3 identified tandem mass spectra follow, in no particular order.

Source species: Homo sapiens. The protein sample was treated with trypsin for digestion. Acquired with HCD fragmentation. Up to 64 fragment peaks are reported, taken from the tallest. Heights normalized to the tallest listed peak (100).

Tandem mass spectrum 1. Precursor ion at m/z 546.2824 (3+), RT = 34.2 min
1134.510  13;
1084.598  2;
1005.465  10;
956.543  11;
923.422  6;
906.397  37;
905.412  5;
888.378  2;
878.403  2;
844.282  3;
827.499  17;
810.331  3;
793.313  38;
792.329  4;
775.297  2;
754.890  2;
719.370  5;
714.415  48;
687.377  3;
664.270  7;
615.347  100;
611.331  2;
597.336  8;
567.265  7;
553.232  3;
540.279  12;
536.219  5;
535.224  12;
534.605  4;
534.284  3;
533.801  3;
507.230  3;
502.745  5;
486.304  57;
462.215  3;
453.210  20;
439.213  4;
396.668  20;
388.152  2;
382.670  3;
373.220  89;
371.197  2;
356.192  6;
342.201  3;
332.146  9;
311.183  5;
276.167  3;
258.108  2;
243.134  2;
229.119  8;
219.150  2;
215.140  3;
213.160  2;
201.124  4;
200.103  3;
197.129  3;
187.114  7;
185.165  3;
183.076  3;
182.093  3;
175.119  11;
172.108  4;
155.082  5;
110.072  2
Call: QATDHQELVEIPTR
Estimated probability: 0.99
Modifications: none | Molecular formula: C69H113N21O25 | Calculated monoisotopic mass: 1635.8216 Da | Mass error: +2.3 ppm | Bond coverage: 12 of 13 | Precursor neutral mass: 1635.825 Da
Fragment ions: y5 at 615.347; y3 at 373.220; y4 at 486.304; y6 at 714.415; b7-NH3 at 793.313; b8-NH3 at 906.397; b7-H2O 2+ at 396.668; b8-H2O 2+ at 453.210; y7 at 827.499; b10-NH3 at 1134.510; prec-H2O 3+ at 540.279; b5-H2O at 535.224; y8 at 956.543; y1 at 175.119; b9-NH3 at 1005.465; b6-H2O 2+ at 332.146; int VE at 229.119; y5-H2O at 597.336; b10-H2O 2+ at 567.265; b6-NH3 at 664.270; y3 2+ at 187.114; y3-NH3 at 356.192; b8 at 923.422; b8-H2O at 905.412; b9-H2O 2+ at 502.745; y12 2+ at 719.370; b7-H2O at 792.329; a2 at 172.108; int VE-CO at 201.124; y2 at 276.167; b2 at 200.103; int LV-CO at 185.165; int EL-CO at 215.140; b2-H2O at 182.093; y9-H2O 2+ at 533.801; b7 at 810.331; b8 2+ at 462.215; b2-NH3 at 183.076; b5 at 553.232; int ELV at 342.201; int QE at 258.108; H immonium at 110.072; int EL at 243.134; int LV at 213.160; y9 at 1084.598; y13 2+ at 754.890; y10 2+ at 611.331

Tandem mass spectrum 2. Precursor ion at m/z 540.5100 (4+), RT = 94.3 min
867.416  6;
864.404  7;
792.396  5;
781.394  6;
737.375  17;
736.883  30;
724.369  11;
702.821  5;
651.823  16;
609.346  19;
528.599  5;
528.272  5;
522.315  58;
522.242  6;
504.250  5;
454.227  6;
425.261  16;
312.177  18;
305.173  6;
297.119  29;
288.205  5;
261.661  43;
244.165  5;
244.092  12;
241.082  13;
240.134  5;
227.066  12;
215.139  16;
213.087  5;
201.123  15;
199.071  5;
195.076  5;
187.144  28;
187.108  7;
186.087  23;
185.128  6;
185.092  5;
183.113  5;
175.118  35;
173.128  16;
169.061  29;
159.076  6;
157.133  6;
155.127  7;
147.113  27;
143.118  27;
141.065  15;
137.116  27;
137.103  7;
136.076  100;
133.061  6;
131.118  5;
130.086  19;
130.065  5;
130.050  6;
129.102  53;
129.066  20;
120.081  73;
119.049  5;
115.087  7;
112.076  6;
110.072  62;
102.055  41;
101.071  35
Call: EGQEDQGLTKDFSN[Deamidated]SPLHR
Estimated probability: 0.90
Modifications: deamidation on N14 | Molecular formula: C90H139N27O35 | Calculated monoisotopic mass: 2157.9927 Da | Mass error: +8.4 ppm | Bond coverage: 8 of 18 | Precursor neutral mass: 2158.011 Da
Fragment ions: F immonium at 120.081; H immonium at 110.072; y4 at 522.315; y4 2+ at 261.661; a1 at 102.055; Q immonium at 101.071; y1 at 175.118; y13 2+ at 736.883; b3-H2O at 297.119; b2-H2O at 169.061; int LT-CO at 187.144; int GQ at 186.087; y5 at 609.346; y2 at 312.177; int LT at 215.139; y11 2+ at 651.823; y3 at 425.261; int DQ at 244.092; y6 at 724.369; a2 at 159.076; y5 2+ at 305.173; y14-NH3 2+ at 792.396; int SP at 185.092

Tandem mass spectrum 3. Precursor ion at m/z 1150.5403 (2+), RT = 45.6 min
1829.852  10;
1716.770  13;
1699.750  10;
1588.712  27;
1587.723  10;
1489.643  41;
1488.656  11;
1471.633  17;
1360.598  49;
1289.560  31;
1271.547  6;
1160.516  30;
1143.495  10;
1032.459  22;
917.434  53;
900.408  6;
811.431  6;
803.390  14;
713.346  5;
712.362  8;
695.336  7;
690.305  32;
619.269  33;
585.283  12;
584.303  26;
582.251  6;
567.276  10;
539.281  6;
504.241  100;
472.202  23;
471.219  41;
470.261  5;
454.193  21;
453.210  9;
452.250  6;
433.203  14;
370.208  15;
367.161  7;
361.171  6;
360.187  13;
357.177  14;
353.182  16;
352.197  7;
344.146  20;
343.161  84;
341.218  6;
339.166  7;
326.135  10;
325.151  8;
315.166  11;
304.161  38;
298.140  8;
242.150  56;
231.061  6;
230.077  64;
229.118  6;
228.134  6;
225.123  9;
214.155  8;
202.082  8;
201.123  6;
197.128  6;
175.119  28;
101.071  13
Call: NDLQLQVQ[Deamidated]AEQDNLADAEER
Estimated probability: 0.99
Modifications: deamidation on Q8 | Molecular formula: C93H150N28O40 | Calculated monoisotopic mass: 2299.0564 Da | Mass error: +4.2 ppm | Bond coverage: 18 of 19 | Precursor neutral mass: 2299.066 Da
Fragment ions: y4 at 504.241; b3 at 343.161; b2 at 230.077; int LQ at 242.150; y8 at 917.434; y12 at 1360.598; y13 at 1489.643; b4 at 471.219; y2 at 304.161; y5 at 619.269; y6 at 690.305; y11 at 1289.560; y10 at 1160.516; y1 at 175.119; y14 at 1588.712; b5 at 584.303; y9 at 1032.459; b4-NH3 at 454.193; y13-H2O at 1471.633; int QLQ at 370.208; y7 at 803.390; int DLQ at 357.177; y3 at 433.203; Q immonium at 101.071; y15 at 1716.770; a3 at 315.166; y10-NH3 at 1143.495; b5-NH3 at 567.276; b3-NH3 at 326.135; y16 at 1829.852; y15-NH3 at 1699.750; b4-H2O at 453.210; b3-H2O at 325.151; b6 at 712.362; int LQ-CO at 214.155; a2 at 202.082; b6-NH3 at 695.336; y8-NH3 at 900.408; int DL at 229.118; y11-H2O at 1271.547; b7 at 811.431; int LQV at 341.218; int DL-CO at 201.123; int QV at 228.134; int DLQL at 470.261